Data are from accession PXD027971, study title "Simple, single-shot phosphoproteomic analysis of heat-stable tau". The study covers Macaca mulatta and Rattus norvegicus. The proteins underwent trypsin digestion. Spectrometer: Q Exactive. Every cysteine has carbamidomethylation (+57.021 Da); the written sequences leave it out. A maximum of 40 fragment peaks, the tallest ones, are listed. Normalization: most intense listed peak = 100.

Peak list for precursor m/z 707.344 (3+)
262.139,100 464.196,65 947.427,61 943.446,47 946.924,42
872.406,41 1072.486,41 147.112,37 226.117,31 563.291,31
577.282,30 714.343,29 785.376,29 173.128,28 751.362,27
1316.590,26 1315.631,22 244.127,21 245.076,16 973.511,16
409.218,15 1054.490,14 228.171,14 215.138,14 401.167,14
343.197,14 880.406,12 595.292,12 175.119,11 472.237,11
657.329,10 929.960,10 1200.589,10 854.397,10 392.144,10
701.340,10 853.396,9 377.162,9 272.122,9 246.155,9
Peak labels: 147.112 is y1+; 262.139 is y2+; 377.162 is y3+; 464.196 is y4+; 577.282 is y5+; 714.343 is y6+; 785.376 is y7+; 872.406 is y8+; 943.446 is y9+; 1072.486 is y10+; 1200.589 is y11+; 1315.631 is y12+; 751.362 is y14++; 946.924 is y17++; 228.171 is b2+; 343.197 is b3+; 472.237 is b4+; 244.127 is y2-H2O+; 854.397 is y8-H2O+; 1054.490 is y10-H2O+; 880.406 is y16-H2O++; 701.340 is prec-H2O+++; 245.076 is internal DE; 392.144 is internal DEF; 409.218 is internal SAHI; 947.427 is y17++ isotope
Potential peptides:
#1 VKDEFSVDKEASAHISDDK (prob. 99%)
PTMs: none; Molecular formula: C90H142N24O35; Theoretical neutral mass: 2119.0069 Da; Intensity explained: 76%; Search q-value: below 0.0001; Observed mass: 2119.010 Da; Order taken from the database: V1-K2, S6-V7